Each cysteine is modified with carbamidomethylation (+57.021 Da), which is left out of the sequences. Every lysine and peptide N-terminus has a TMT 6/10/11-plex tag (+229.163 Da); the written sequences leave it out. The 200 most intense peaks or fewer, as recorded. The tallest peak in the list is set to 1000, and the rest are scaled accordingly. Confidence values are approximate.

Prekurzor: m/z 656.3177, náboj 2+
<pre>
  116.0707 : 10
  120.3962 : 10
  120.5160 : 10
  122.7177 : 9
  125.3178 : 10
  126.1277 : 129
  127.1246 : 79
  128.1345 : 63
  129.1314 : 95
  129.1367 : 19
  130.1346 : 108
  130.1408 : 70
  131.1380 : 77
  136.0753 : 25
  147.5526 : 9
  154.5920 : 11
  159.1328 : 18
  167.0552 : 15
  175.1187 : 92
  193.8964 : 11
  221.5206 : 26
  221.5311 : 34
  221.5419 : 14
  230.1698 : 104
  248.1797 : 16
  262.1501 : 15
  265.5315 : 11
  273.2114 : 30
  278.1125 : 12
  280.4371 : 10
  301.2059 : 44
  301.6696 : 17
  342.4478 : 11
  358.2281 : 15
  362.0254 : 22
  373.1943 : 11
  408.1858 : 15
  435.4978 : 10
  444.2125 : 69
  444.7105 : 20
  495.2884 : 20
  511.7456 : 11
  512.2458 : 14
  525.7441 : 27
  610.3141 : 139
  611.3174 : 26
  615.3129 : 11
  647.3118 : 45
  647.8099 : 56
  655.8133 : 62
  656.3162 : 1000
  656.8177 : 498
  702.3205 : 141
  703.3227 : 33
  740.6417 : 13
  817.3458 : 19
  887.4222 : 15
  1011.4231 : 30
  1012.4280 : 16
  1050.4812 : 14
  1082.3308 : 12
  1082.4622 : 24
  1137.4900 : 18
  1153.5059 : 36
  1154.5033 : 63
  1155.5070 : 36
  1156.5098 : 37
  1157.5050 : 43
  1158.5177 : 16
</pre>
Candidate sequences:
  AGHDYNYSR (prob. 99%)
Mods: only the fixed ones; Molecular formula: C54[13C]4H83N16[15N]O18; Calculated mass: 1310.6207 Da; Precursor mass error: +0.1 ppm; Backbone bonds with an ion: 7 of 8; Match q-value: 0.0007; Taxon: Oceanidesulfovibrio marinus; Measured neutral mass: 1310.621 Da
Matched peaks: 175.12 (y1 +R), 262.15 (y2 +S), 702.32 (y5 +YNY), 817.35 (y6 +D), 1011.42 (y8 +GH), 301.21 (b1 +A), 358.23 (b2 +G), 495.29 (b3 +H), 610.31 (b4 +D), 887.42 (b6 +YN), 444.21 (b6++), 1050.48 (b7 +Y), 525.74 (b7++), 408.19 (y3-NH3), 273.21 (a1), 647.31 (precursor-H2O++), 647.81 (precursor-NH3++), 656.32 (precursor++), 278.11 (internal YN), 136.08 (Y immonium), 230.17 (intact tag), 126.13 (reporter ion), 127.12 (reporter ion), 128.13 (reporter ion), 129.13 (reporter ion), 129.14 (reporter ion), 130.13 (reporter ion), 130.14 (reporter ion), 131.14 (reporter ion), 444.71 (b6++ isotope), 611.32 (b4 isotope), 656.82 (precursor++ isotope), 703.32 (y5 isotope), 1012.43 (y8 isotope)

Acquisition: Sample species: Oceanidesulfovibrio marinus. Experimental condition: run type: fraction series; strain: CS1; material: cells. The protein sample was treated with trypsin for digestion. The peptide ions were fragmented by HCD; the mass spectrometer was Q Exactive Plus.